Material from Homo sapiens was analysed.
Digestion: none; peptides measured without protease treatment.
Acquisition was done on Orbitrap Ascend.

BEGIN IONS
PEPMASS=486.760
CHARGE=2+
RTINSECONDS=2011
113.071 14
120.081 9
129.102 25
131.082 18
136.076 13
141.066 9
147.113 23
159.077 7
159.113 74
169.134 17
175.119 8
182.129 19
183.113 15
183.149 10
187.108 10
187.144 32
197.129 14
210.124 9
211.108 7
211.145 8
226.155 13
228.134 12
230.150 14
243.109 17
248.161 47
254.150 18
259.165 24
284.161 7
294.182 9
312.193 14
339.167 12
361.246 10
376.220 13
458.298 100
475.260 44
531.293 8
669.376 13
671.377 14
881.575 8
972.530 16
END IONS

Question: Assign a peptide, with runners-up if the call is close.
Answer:
1) SVDPVSVNR | probable

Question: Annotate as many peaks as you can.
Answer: y1 at 175.119, y4 at 475.260, y6 at 671.377, b2 at 187.108, a2 at 159.113

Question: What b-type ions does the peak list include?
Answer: b2.

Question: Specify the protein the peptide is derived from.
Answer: Aryl hydrocarbon receptor nuclear translocator (ARNT, P27540), residues 273 to 281.

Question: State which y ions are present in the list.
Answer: y1, y4 and y6.

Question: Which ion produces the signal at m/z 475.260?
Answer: At m/z 475.260: y4, corresponding to the last 4 residues (SVNR), charge 1+.